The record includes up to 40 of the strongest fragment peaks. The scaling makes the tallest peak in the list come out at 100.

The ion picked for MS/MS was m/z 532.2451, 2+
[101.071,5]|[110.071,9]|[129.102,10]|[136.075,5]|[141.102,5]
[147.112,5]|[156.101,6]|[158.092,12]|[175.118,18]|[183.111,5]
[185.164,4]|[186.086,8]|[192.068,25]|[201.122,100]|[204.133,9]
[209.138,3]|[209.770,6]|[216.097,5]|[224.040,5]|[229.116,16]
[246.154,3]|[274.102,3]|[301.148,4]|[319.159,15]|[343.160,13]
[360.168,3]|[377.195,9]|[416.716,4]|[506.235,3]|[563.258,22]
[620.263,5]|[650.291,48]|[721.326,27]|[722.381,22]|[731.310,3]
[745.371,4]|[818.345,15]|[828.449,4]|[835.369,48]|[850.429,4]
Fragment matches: 158.092 = y1-NH3; 175.118 = y1; 186.086 = internal NA; 201.122 = a2; 216.097 = internal ASG; 229.116 = b2; 246.154 = y2; 274.102 = internal SGE; 343.160 = b3; 360.168 = y3-NH3; 377.195 = y3; 506.235 = y4; 563.258 = y5; 650.291 = y6; 721.326 = y7; 835.369 = y8
Interpretation: DINASGEMAR [secure, 99%]
Formula: C41H70N14O17S
Calculated mass: 1062.4764 Da
Mass error: -0.7 ppm
Share of listed intensity explained: 65%
Backbone bonds with an ion: 8 of 9
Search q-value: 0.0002
Precursor neutral mass: 1062.476 Da
Residues whose order the peaks leave open: D1-I2

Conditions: Enzyme: trypsin. Acquired on Q Exactive HF.